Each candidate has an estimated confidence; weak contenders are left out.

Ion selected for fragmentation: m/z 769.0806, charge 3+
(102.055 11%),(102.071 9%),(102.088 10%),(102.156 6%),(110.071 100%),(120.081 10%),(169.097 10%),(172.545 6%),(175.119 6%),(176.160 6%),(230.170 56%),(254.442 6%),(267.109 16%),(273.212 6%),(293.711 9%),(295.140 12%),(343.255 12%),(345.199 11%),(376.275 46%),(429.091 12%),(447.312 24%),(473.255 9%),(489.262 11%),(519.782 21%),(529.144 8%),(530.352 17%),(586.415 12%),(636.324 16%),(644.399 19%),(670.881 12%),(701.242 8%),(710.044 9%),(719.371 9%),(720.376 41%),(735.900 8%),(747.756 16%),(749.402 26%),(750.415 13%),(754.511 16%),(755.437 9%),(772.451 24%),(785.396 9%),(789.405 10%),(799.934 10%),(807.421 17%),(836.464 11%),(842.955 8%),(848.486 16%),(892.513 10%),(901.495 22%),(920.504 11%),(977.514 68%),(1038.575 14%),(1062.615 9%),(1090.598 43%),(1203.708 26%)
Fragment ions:
* 376.275 = y1
* 447.312 = y2
* 836.464 = y5
* 345.199 = b1
* 720.376 = b4
* 807.421 = b5
* 920.504 = b6
* 977.514 = b7
* 1090.598 = b8
* 670.881 = b10^2
* 530.352 = y3-64
* 644.399 = y4-64
* 772.451 = y5-64
* 901.495 = y6-64
* 789.405 = b5-18
* 267.109 = int(HE)
* 102.055 = immonium E
* 110.071 = immonium H
* 120.081 = immonium F
* 230.170 = tag ion
Matches:
1. [+229.1629]-DFIDSLGLLHEQNM[+15.9949]AK[+229.1629] [almost certain, 99%]
Molecular formula: C96[13C]8H167N23[15N]2O31S
Precursor mass error: +0.4 ppm
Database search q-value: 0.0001
Protein: Eukaryotic translation initiation factor 3 subunit M (Eif3m, A6HNV6)
Position in protein: 261-276
Organism: Rattus norvegicus

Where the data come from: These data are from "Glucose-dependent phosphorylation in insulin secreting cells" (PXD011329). The specimen is from Rattus norvegicus. Sample conditions: strain: INS-1E; material: cell lysate; medium: Krebs-Ringer bicarbonate HEPES buffer; multiplexed conditions: high glucose 16.7 mM and low glucose 2.5 mM at 5, 30 and 60 min. Digested with trypsin. Instrument: LTQ Orbitrap Elite.